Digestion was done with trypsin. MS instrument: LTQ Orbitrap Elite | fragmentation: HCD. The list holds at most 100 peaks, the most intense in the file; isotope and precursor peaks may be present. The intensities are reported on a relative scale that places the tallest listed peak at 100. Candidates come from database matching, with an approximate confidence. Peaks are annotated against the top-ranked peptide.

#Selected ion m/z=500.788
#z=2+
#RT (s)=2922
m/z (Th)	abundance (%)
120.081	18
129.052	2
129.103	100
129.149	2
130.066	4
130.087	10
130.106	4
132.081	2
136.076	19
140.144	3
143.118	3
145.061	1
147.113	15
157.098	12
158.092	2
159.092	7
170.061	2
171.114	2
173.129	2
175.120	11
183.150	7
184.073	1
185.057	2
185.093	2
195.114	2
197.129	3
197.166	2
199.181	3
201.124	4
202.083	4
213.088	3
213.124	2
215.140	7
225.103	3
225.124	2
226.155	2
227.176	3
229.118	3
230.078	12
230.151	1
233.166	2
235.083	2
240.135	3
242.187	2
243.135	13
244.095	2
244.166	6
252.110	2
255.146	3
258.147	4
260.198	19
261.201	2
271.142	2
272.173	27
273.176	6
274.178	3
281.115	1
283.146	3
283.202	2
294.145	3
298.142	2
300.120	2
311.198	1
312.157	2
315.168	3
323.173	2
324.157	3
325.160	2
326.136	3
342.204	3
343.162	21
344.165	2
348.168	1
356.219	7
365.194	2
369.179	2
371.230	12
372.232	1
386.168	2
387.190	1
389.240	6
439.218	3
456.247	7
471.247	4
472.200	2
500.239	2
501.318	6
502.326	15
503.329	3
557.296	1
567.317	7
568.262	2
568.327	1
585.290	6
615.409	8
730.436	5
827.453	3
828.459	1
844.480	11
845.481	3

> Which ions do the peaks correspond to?
147.113 = y1 +K | 260.198 = y2 +I | 389.240 = y3 +E | 615.409 = y5 +IL | 730.436 = y6 +D | 844.480 = y7 +N | 157.098 = b2 +GV | 271.142 = b3 +N | 386.168 = b4 +D | 130.087 = y1-17 | 242.187 = y2-18 | 371.230 = y3-18 | 827.453 = y7-17 | 129.103 = a2 | 342.204 = int. DIL | 343.162 = int. NDI | 356.219 = int. ILE | 456.247 = int. NDIL | 471.247 = int. DILE | 261.201 = y2 13C | 344.165 = int. NDI 13C | 372.232 = y3-18 13C | 828.459 = y7-17 13C | 845.481 = y7 13C

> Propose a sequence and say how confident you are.
- GVNDILEIK (confidence 99%)